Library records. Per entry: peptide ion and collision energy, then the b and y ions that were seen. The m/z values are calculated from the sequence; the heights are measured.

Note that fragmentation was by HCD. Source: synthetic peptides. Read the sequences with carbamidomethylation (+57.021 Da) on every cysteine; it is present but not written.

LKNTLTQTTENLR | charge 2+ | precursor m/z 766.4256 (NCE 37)
1. 175.119	0.171 <y1>
2. 242.186	0.172 <b2>
3. 288.203	0.052 <y2>
4. 356.229	0.146 <b3>
5. 402.246	0.133 <y3>
6. 457.277	0.067 <b4>
7. 531.289	0.070 <y4>
8. 570.361	0.038 <b5>
9. 632.336	0.132 <y5>
10. 709.884	0.075 <y12²⁺>
11. 733.384	0.303 <y6>
12. 861.442	0.305 <y7>
13. 962.490	1.000 <y8>
14. 1075.574	0.375 <y9>
15. 1176.622	0.347 <y10>
16. 1290.665	0.585 <y11>

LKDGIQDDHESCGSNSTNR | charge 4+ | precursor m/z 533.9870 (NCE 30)
1. 175.119	0.062 <y1>
2. 239.124	0.073 <y4²⁺>
3. 242.186	0.278 <b2>
4. 289.162	0.315 <y2>
5. 328.192	0.052 <b6²⁺>
6. 390.210	0.539 <y3>
7. 477.242	1.000 <y4>
8. 511.749	0.117 <b9²⁺>
9. 576.270	0.120 <b10²⁺>
10. 591.284	0.760 <y5>
11. 619.786	0.210 <b11²⁺>
12. 678.317	0.178 <y6>
13. 699.801	0.151 <b12²⁺>
14. 728.312	0.545 <b13²⁺>
15. 735.338	0.050 <y7>
16. 771.828	0.269 <b14²⁺>
17. 828.850	0.063 <b15²⁺>

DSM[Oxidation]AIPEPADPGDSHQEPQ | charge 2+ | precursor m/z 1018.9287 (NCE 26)
1. 147.076	0.011 <y1>
2. 244.129	0.123 <y2>
3. 350.102	0.294 <b3>
4. 373.172	0.005 <y3>
5. 421.139	1.000 <b4>
6. 501.230	0.006 <y4>
7. 534.223	0.342 <b5>
8. 631.276	0.014 <b6>
9. 638.289	0.016 <y5>
10. 639.273	0.080 <y12²⁺>
11. 725.321	0.057 <y6>
12. 752.321	0.212 <y14²⁺>
13. 760.318	0.022 <b7>
14. 808.863	0.030 <y15²⁺>
15. 840.348	0.006 <y7>
16. 897.368	0.008 <b17²⁺>
17. 897.370	0.008 <y8>
18. 917.899	0.004 <y17²⁺>
19. 928.408	0.006 <b9>
20. 994.422	0.392 <y9>
21. 1043.435	0.003 <b10>
22. 1109.449	0.033 <y10>
23. 1180.487	0.005 <y11>
24. 1277.539	0.132 <y12>
25. 1406.582	0.005 <y13>
26. 1503.635	0.169 <y14>

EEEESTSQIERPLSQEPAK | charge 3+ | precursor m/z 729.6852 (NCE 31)
1. 147.113	0.117 <y1>
2. 218.150	0.040 <y2>
3. 259.092	0.465 <b2>
4. 315.203	0.451 <y3>
5. 388.135	0.064 <b3>
6. 435.240	0.021 <y8²⁺>
7. 444.245	0.037 <y4>
8. 513.291	0.135 <y9²⁺>
9. 517.178	0.015 <b4>
10. 572.304	0.018 <y5>
11. 577.812	0.207 <y10²⁺>
12. 604.210	0.009 <b5>
13. 634.354	0.240 <y11²⁺>
14. 659.336	0.065 <y6>
15. 698.383	0.236 <y12²⁺>
16. 741.899	0.593 <y13²⁺>
17. 792.423	0.592 <y14²⁺>
18. 835.939	1.000 <y15²⁺>
19. 869.473	0.129 <y8>
20. 900.460	0.457 <y16²⁺>
21. 964.982	0.427 <y17²⁺>
22. 1020.971	0.017 <b18²⁺>
23. 1025.574	0.022 <y9>
24. 1029.503	0.025 <y18²⁺>
25. 1154.616	0.019 <y10>
26. 1267.700	0.013 <y11>
27. 1615.745	0.019 <b14>

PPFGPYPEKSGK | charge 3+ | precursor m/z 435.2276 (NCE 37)
1. 147.113	0.044 <y1>
2. 195.113	0.027 <b2>
3. 204.134	0.066 <y2>
4. 291.166	0.237 <y3>
5. 323.182	0.069 <y6²⁺>
6. 342.181	0.043 <b3>
7. 399.203	1.000 <b4>
8. 404.714	0.003 <y7²⁺>
9. 419.261	0.157 <y4>
10. 453.240	0.010 <y8²⁺>
11. 481.751	0.016 <y9²⁺>
12. 496.255	0.097 <b5>
13. 548.304	0.112 <y5>
14. 555.285	0.006 <y10²⁺>
15. 645.357	0.394 <y6>
16. 659.319	0.097 <b6>
17. 808.420	0.027 <y7>
18. 885.414	0.006 <b8>
19. 905.473	0.016 <y8>
20. 962.494	0.034 <y9>
21. 1109.563	0.010 <y10>

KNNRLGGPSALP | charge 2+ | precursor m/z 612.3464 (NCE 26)
1. 116.071	0.104 <y1>
2. 229.155	0.042 <y2>
3. 462.754	0.020 <b9²⁺>
4. 484.277	0.037 <y5>
5. 498.273	0.272 <b10²⁺>
6. 513.289	0.012 <b4>
7. 554.815	1.000 <b11²⁺>
8. 626.373	0.010 <b5>
9. 683.395	0.008 <b6>
10. 740.416	0.009 <b7>
11. 995.538	0.058 <b10>
12. 1095.591	0.016 <y11>
13. 1108.622	0.072 <b11>

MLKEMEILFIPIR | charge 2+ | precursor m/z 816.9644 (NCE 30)
1. 175.119	0.165 <y1>
2. 245.132	0.177 <b2>
3. 373.227	0.178 <b3>
4. 385.256	0.869 <y3>
5. 498.340	0.298 <y4>
6. 502.269	0.574 <b4>
7. 633.310	0.158 <b5>
8. 645.408	0.537 <y5>
9. 694.902	0.720 <y11²⁺>
10. 751.444	0.098 <y12²⁺>
11. 758.492	0.754 <y6>
12. 762.352	0.132 <b6>
13. 871.576	0.554 <y7>
14. 875.437	0.141 <b7>
15. 988.521	0.100 <b8>
16. 1000.619	0.616 <y8>
17. 1131.659	0.884 <y9>
18. 1135.589	0.113 <b9>
19. 1248.673	0.067 <b10>
20. 1260.702	1.000 <y10>
21. 1388.797	0.207 <y11>

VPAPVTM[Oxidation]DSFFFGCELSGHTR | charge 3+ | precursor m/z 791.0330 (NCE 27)
1. 175.119	0.089 <y1>
2. 197.128	0.387 <b2>
3. 235.627	0.013 <y4²⁺>
4. 268.166	0.287 <b3>
5. 276.167	0.164 <y2>
6. 279.143	0.063 <y5²⁺>
7. 335.685	0.092 <y6²⁺>
8. 365.218	0.082 <b4>
9. 400.206	0.066 <y7²⁺>
10. 413.226	0.083 <y3>
11. 464.287	0.096 <b5>
12. 470.247	0.343 <y4>
13. 480.222	0.240 <y8²⁺>
14. 508.733	0.370 <y9²⁺>
15. 557.279	0.745 <y5>
16. 565.334	0.027 <b6>
17. 582.267	0.385 <y10²⁺>
18. 655.801	0.187 <y11²⁺>
19. 670.363	0.460 <y6>
20. 712.370	0.030 <b7>
21. 729.335	0.048 <y12²⁺>
22. 772.851	0.046 <y13²⁺>
23. 799.406	0.395 <y7>
24. 827.397	0.073 <b8>
25. 830.365	0.037 <y14²⁺>
26. 903.882	0.038 <y15²⁺>
27. 914.429	0.197 <b9>
28. 954.406	0.194 <y16²⁺>
29. 959.436	0.305 <y8>
30. 1003.940	0.063 <y17²⁺>
31. 1016.458	1.000 <y9>
32. 1048.466	0.046 <b19²⁺>
33. 1052.467	0.667 <y18²⁺>
34. 1061.497	0.624 <b10>
35. 1087.985	0.338 <y19²⁺>
36. 1098.990	0.016 <b20²⁺>
37. 1136.512	0.098 <y20²⁺>
38. 1163.526	0.481 <y10>
39. 1208.566	0.475 <b11>
40. 1310.595	0.133 <y11>
41. 1355.634	0.091 <b12>
42. 1412.656	0.050 <b13>
43. 1457.663	0.034 <y12>
44. 1544.695	0.029 <y13>
45. 1572.686	0.016 <b14>
46. 1659.722	0.015 <y14>
47. 1701.729	0.019 <b15>

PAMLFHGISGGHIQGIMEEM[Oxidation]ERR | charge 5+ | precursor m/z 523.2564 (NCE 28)
1. 166.114	0.234 <y2²⁺>
2. 169.097	0.396 <b2>
3. 175.119	0.071 <y1>
4. 203.104	0.118 <y4³⁺>
5. 300.138	0.061 <b3>
6. 349.178	0.338 <b6²⁺>
7. 368.674	0.093 <y5²⁺>
8. 377.689	0.258 <b7²⁺>
9. 402.534	0.210 <b12³⁺>
10. 413.222	0.132 <b4>
11. 434.231	0.059 <b8²⁺>
12. 440.229	0.066 <b13³⁺>
13. 469.895	0.145 <y11³⁺>
14. 482.915	0.092 <b14³⁺>
15. 501.922	0.074 <b15³⁺>
16. 534.768	0.086 <b11²⁺>
17. 553.596	0.116 <y14³⁺>
18. 560.290	0.213 <b5>
19. 582.607	0.532 <y15³⁺>
20. 583.768	0.470 <y9²⁺>
21. 603.298	0.367 <b12²⁺>
22. 620.301	0.130 <y16³⁺>
23. 639.309	1.000 <y17³⁺>
24. 647.798	0.681 <y10²⁺>
25. 684.995	0.176 <y18³⁺>
26. 704.340	0.258 <y11²⁺>
27. 734.018	0.093 <y19³⁺>
28. 771.712	0.116 <y20³⁺>
29. 873.406	0.172 <y15²⁺>

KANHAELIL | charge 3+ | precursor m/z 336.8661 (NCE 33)
1. 132.102	1.000 <y1>
2. 226.124	0.250 <b4²⁺>
3. 261.643	0.207 <b5²⁺>
4. 314.182	0.144 <b3>
5. 326.164	0.488 <b6²⁺>
6. 451.241	0.441 <b4>
7. 522.278	0.172 <b5>
8. 651.321	0.445 <b6>
9. 764.405	0.162 <b7>

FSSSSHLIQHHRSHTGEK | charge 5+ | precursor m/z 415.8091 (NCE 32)
1. 147.113	1.000 <y1>
2. 167.092	0.072 <y3²⁺>
3. 286.145	0.155 <y5²⁺>
4. 333.177	0.232 <y3>
5. 434.225	0.310 <y4>
6. 443.897	0.148 <y11³⁺>
7. 476.241	0.415 <y8²⁺>
8. 527.278	0.675 <y13³⁺>
9. 544.771	0.546 <y9²⁺>
10. 556.289	0.462 <y14³⁺>
11. 585.300	0.436 <y15³⁺>
12. 608.800	0.237 <y10²⁺>
13. 614.310	0.253 <y16³⁺>
14. 665.342	0.770 <y11²⁺>
15. 721.884	0.778 <y12²⁺>
16. 790.414	0.191 <y13²⁺>
17. 814.417	0.172 <y7>

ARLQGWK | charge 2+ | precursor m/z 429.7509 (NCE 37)
1. 147.113	1.000 <y1>
2. 228.146	0.194 <b2>
3. 333.192	0.103 <y2>
4. 341.230	0.085 <b3>
5. 390.214	0.093 <y3>
6. 469.288	0.160 <b4>
7. 526.310	0.593 <b5>
8. 712.389	0.132 <b6>

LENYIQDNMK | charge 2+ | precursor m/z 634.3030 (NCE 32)
1. 147.113	0.176 <y1>
2. 243.134	0.877 <b2>
3. 278.153	0.090 <y2>
4. 357.177	0.454 <b3>
5. 374.687	0.019 <y6²⁺>
6. 392.196	0.332 <y3>
7. 456.218	0.020 <y7²⁺>
8. 507.223	0.413 <y4>
9. 520.240	0.164 <b4>
10. 633.324	0.014 <b5>
11. 635.282	0.788 <y5>
12. 748.366	0.994 <y6>
13. 911.429	0.456 <y7>
14. 1025.472	1.000 <y8>
15. 1154.515	0.230 <y9>

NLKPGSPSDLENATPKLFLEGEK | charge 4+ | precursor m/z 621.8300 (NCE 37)
1. 147.113	0.522 <y1>
2. 228.134	0.335 <b2>
3. 276.155	0.091 <y2>
4. 333.177	0.559 <y3>
5. 356.229	0.069 <b3>
6. 453.282	0.049 <b4>
7. 462.219	0.316 <y4>
8. 482.279	0.126 <y8²⁺>
9. 530.805	0.282 <y9²⁺>
10. 575.304	0.325 <y5>
11. 581.329	0.153 <y10²⁺>
12. 597.336	0.644 <b6>
13. 673.869	0.279 <y12²⁺>
14. 722.372	0.456 <y6>
15. 738.391	0.363 <y13²⁺>
16. 794.933	0.179 <y14²⁺>
17. 835.456	0.411 <y7>
18. 852.446	0.153 <y15²⁺>
19. 895.962	0.139 <y16²⁺>
20. 896.447	0.381 <b9>
21. 944.489	0.075 <y17²⁺>
22. 963.551	0.170 <y8>
23. 1060.604	1.000 <y9>
24. 1161.651	0.166 <y10>
25. 1232.688	0.098 <y11>
26. 1346.731	0.090 <y12>